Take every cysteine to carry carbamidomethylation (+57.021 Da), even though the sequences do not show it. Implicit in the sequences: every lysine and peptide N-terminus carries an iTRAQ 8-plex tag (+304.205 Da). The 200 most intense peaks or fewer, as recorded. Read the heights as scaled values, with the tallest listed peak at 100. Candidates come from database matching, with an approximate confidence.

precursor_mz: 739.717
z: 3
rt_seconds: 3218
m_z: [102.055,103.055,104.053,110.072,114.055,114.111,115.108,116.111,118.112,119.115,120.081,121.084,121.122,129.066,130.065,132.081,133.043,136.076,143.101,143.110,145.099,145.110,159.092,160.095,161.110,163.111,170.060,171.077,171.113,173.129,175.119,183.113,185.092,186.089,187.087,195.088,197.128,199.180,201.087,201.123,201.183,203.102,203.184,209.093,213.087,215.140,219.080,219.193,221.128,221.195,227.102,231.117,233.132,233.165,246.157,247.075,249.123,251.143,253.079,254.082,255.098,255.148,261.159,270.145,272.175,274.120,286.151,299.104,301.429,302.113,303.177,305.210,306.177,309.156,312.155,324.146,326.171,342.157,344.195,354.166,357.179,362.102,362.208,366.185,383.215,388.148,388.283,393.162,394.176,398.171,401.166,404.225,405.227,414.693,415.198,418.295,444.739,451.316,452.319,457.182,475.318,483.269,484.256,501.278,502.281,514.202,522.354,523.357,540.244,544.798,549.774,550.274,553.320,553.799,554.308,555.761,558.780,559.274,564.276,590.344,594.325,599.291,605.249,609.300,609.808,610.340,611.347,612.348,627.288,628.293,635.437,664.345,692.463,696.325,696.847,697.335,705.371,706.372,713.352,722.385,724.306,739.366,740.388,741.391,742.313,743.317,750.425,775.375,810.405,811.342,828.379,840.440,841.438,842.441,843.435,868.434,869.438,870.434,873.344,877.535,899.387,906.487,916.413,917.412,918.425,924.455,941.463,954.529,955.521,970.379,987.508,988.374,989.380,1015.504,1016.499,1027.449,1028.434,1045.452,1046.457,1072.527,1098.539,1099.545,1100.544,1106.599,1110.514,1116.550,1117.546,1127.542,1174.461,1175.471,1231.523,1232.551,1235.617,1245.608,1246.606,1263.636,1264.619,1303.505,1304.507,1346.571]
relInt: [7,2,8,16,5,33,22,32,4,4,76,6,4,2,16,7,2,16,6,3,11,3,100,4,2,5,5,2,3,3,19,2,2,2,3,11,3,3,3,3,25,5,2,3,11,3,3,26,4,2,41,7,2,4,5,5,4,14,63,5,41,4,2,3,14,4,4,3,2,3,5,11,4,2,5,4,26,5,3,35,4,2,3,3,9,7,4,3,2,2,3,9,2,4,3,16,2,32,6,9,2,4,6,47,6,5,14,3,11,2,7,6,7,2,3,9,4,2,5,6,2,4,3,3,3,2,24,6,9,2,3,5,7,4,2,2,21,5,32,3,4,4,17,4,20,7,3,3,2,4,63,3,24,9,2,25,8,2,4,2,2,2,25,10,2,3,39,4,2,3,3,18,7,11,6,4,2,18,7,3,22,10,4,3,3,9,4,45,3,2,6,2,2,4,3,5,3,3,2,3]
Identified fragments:
102.055 → imm(E)
114.111 → reporter ion
115.108 → reporter ion
116.111 → reporter ion
118.112 → reporter ion
119.115 → reporter ion
121.122 → reporter ion
133.043 → imm(C(cam))
136.076 → imm(Y)
305.210 → tag ion
306.177 → y2 2+
418.295 → b1
451.316 → y1
452.319 → y1 isotope
475.318 → b2
590.344 → b3
594.325 → y2-NH3
611.347 → y2
612.348 → y2 isotope
705.371 → b4
706.372 → b4 isotope
722.385 → y3-H2O
840.440 → a5
841.438 → y4
842.441 → y4 isotope
868.434 → b5
869.438 → b5 isotope
870.434 → b5 2nd isotope
954.529 → y5
987.508 → a6
1015.504 → b6
1016.499 → b6 isotope
1098.539 → b7-H2O
1099.545 → b7-H2O isotope
1100.544 → b7-H2O 2nd isotope
1116.550 → b7
1117.546 → b7 isotope
1245.608 → b8-H2O
1246.606 → b8-H2O isotope
ID: IGDDYFTFITECK
Match probability: 0.99
Elemental formula: C87[13C]14H153N21[15N]2O30S; Theoretical neutral mass: 2216.1285 Da; Matched intensity: 23%; Backbone bonds with an ion: 11 of 12; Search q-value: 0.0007; Source protein: T-complex protein 1 subunit gamma (C7M84_004987, A0A3R7MH58); Position in protein: 357-369; Precursor neutral mass: 2216.129 Da

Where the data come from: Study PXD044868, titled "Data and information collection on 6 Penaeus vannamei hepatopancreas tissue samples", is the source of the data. The sample material stems from Penaeus vannamei. Recorded for this sample: material: hepatopancreas; treatment: white spot syndrome virus infection; time: 12 h post infection. Peptides were produced with trypsin as the protease. MS instrument: Q Exactive HF.